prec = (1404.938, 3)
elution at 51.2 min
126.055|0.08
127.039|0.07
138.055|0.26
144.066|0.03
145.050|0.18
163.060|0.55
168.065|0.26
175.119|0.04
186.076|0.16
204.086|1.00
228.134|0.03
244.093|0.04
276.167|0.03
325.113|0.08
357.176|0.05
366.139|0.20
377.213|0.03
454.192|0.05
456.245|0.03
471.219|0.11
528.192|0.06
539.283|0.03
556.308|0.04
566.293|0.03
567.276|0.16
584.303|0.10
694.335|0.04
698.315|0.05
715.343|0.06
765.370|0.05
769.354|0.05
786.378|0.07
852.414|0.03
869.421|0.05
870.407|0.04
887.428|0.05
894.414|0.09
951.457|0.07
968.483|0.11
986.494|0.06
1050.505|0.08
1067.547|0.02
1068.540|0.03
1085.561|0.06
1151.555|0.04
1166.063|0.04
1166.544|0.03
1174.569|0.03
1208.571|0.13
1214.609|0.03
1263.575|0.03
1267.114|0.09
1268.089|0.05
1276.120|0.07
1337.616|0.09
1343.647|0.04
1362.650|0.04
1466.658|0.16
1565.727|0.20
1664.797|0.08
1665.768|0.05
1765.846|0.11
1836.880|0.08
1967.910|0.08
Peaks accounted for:
- y1, 175.119
- y2, 276.167
- y3, 377.213
- y12, 1263.575
- y13, 1362.650
- b2, 244.093
- b3, 357.176
- b4, 471.219
- b5, 584.303
- b6, 715.343
- b7, 786.378
- b8, 887.428
- b9, 986.494
- b10, 1085.561
- b11, 1214.609
- b12, 1343.647
- b4-NH3, 454.192
- b5-H2O, 566.293
- b5-NH3, 567.276
- b6-NH3, 698.315
- b7-NH3, 769.354
- b8-H2O, 869.421
- b8-NH3, 870.407
- b9-H2O, 968.483
- b10-H2O, 1067.547
- b10-NH3, 1068.540
- a5, 556.308
- HexNAc fragment, 138.055
- HexNAc fragment, 144.066
- HexNAc-2H2O, 168.065
- HexNAc-H2O, 186.076
- HexNAc, 204.086
- HexHexNAc, 366.139
- Hex2HexNAc, 528.192
- Y0++, 1174.569
- Y1++, 1276.120
- internal IN, 228.134
- internal DINI, 456.245
Putative peptide: QDINIMATVVEEGTGVEAN[Glycan:HexNAc2Hex9]TTR, 90%
Matched intensity: 58%; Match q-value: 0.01; Protein: Alpha-2-macroglobulin like 1 (A2ML1, F1MB32); Residues: 312-333; Taxon: Bos taurus; Measured neutral mass: 4211.792 Da; Residues whose order the peaks leave open: Q1-D2, G13-N19

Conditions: Sample source (organism): Bos taurus. Recorded for this sample: strain: Holstein; material: rumen epithelium. Proteolysis was carried out with trypsin. The fragmentation method was HCD, and the measurements were made on Q Exactive HF.